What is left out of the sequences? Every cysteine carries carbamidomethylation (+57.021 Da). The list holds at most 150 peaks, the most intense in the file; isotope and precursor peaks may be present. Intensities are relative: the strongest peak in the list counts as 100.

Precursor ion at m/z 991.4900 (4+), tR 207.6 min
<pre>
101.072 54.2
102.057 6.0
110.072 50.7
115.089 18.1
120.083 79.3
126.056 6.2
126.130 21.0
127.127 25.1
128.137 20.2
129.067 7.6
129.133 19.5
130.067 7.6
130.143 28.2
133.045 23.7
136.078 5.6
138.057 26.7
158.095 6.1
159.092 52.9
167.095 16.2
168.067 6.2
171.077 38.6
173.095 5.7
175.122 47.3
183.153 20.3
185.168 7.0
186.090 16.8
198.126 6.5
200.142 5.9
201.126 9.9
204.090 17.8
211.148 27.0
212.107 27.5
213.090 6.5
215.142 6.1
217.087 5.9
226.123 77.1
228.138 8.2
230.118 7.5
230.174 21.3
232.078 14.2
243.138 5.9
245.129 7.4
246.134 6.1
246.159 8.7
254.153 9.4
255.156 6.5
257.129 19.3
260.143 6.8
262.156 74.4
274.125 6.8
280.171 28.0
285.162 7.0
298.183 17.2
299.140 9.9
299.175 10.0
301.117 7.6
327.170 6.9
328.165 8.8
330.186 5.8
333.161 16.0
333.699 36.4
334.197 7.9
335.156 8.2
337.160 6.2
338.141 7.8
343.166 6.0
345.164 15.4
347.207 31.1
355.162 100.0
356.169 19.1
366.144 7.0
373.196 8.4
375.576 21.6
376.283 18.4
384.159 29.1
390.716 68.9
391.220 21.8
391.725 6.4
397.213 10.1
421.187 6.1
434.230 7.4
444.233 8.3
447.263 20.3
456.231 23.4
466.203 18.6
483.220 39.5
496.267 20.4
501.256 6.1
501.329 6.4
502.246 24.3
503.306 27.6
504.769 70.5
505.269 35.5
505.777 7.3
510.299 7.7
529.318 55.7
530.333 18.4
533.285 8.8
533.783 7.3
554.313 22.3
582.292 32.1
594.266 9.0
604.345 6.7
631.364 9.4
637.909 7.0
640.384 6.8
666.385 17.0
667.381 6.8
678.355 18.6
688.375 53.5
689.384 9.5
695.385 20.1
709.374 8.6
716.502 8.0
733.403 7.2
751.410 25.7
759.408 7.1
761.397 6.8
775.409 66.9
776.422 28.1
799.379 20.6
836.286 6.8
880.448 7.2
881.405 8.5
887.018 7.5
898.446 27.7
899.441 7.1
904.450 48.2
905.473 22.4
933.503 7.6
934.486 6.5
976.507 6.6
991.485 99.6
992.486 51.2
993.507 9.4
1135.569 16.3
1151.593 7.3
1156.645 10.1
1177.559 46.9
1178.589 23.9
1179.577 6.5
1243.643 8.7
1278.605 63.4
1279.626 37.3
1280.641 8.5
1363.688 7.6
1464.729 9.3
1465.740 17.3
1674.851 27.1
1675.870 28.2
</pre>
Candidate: STQPDGNVVIACLVQGFFPQEPLSVTWSESGQGVTAR with an M+1 precursor
Assignment confidence: 80%
Other contenders: something unlisted [20%]
Ions assigned:
mz,ion
355.162,PQE internal
120.083,imm(F)
775.409,y8
1278.605,y12
101.072,imm(Q)
688.375,y7
159.092,imm(W)
904.450,y9
175.122,y1
1177.559,y11
483.220,PDGNV internal
171.077,b2-H2O
582.292,PDGNVV internal
347.207,y3
898.446,b9
503.306,y5
1674.851,y16
1465.740,y14 M+1
299.140,b3-H2O
689.384,y7 M+1
631.364,y6
993.507,b10-H2O
1464.729,y14
246.159,y2
881.405,b9-NH3
444.233,VIAC internal
327.170,TQP internal
158.095,y1-NH3
102.057,imm(E)

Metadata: The origin of the sample is Homo sapiens. Recorded for this sample: material: induced sputum supernatant. Fragmented using HCD.